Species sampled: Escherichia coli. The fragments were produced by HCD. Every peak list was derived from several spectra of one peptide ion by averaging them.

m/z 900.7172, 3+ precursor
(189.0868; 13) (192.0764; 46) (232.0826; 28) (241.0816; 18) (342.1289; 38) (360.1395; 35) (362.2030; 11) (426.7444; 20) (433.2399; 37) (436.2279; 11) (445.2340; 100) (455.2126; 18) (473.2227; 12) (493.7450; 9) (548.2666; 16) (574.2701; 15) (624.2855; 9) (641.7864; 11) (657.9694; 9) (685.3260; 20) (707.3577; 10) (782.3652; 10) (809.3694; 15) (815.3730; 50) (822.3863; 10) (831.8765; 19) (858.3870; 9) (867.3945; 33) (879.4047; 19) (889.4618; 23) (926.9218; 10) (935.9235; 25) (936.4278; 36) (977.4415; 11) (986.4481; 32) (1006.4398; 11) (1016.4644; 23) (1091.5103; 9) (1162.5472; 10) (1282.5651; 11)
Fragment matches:
m/z 362.20: y4
m/z 433.24: y5 +A
m/z 548.27: y6 +D
m/z 685.33: y7 +H
m/z 822.39: y8 +H
m/z 879.40: y9 +G
m/z 1016.46: y10 +H
m/z 1282.57: y12 +HE
m/z 641.79: y12^2+
m/z 831.88: y16^2+
m/z 867.39: y17^2+ +A
m/z 935.92: y18^2+ +H
m/z 986.45: y19^2+ +T
m/z 858.39: y17-H2O^2+
m/z 926.92: y18-H2O^2+
m/z 977.44: y19-H2O^2+
m/z 936.43: y18^2+ 13C
Top candidate: M(ox)AT(ph)DTLTHATAHAHEHGHHDAGGTK (50%) / M(ox)ATDT(ph)LTHATAHAHEHGHHDAGGTK (35%) / M(ox)ATDTLT(ph)HATAHAHEHGHHDAGGTK (10%)
These differ only in where the modification sits.
Protein: Cytochrome bo(3) ubiquinol oxidase subunit 3 (cyoC, P0ABJ3)
Protein's organism: Escherichia coli